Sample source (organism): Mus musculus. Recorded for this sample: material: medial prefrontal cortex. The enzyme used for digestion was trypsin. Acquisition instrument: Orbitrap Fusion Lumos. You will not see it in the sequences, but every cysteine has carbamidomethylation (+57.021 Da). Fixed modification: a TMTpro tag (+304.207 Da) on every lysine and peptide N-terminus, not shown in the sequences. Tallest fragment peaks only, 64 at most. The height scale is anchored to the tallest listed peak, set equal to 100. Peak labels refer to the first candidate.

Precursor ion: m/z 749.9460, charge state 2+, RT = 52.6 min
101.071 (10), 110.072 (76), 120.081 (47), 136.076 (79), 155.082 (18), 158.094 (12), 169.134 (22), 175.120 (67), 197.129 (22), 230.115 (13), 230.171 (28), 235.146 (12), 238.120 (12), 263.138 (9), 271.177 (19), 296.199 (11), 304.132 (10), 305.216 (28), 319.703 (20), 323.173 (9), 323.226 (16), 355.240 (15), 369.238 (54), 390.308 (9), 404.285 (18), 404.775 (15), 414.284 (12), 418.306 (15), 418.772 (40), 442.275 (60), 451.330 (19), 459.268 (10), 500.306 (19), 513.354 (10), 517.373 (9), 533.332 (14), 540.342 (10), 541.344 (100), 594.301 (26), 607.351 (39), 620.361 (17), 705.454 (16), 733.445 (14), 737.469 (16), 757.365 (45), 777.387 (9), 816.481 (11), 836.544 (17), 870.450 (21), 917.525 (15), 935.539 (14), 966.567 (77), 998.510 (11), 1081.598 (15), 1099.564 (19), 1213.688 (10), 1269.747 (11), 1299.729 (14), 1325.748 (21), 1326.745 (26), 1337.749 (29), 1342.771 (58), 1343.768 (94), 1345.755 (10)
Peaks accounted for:
175.120: y1
966.567: y8
1081.598: y9
418.306: b1
533.332: b2
620.361: b3
733.445: b4
935.539: b6
158.094: y1-NH3
271.177: y2-NH3
816.481: b5-H2O
917.525: b6-H2O
390.308: a1
705.454: a4
136.076: imm(Y)
305.216: tag ion
Sequences that fit:
  LDSLTTLYLR | high
Theoretical neutral mass: 1497.8727 Da
Matched intensity: 26%
Bond coverage: 6 of 9
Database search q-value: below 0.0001
Taxon: Mus musculus
Measured neutral mass: 1497.877 Da